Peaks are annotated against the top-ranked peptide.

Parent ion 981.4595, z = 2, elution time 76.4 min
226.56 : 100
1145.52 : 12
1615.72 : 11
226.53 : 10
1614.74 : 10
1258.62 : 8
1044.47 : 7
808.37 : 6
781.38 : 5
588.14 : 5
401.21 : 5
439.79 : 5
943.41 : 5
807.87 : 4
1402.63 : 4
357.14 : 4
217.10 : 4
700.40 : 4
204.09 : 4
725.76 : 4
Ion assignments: 401.21 y3 +PER, 943.41 y7, 1044.47 y8 +T, 1145.52 y9 +T, 1402.63 y12 +GSL, 1614.74 y14 +PD, 807.87 y14^2, 217.10 b2-H2O, 357.14 int. PDGS, 808.37 y14^2 iso1
Top hit: FSLPDGSLTTYDTYPER
Match confidence: probable
Could also be: none in contention
Modifications: none | Theoretical neutral mass: 1960.9054 Da | Precursor error: -0.5 ppm | Share of listed intensity explained: 28% | Bond coverage: 6 of 16 | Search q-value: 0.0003 | Observed mass: 1960.904 Da | Residues the ladder does not order: F1-L3, P4-D5, G6-L8, Y11-Y14, P15-R17

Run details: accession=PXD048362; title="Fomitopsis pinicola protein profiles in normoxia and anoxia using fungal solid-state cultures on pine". Sample origin: Fomitopsis pinicola. Proteins were digested with trypsin. The experiment used Orbitrap Exploris 480 as its mass spectrometer.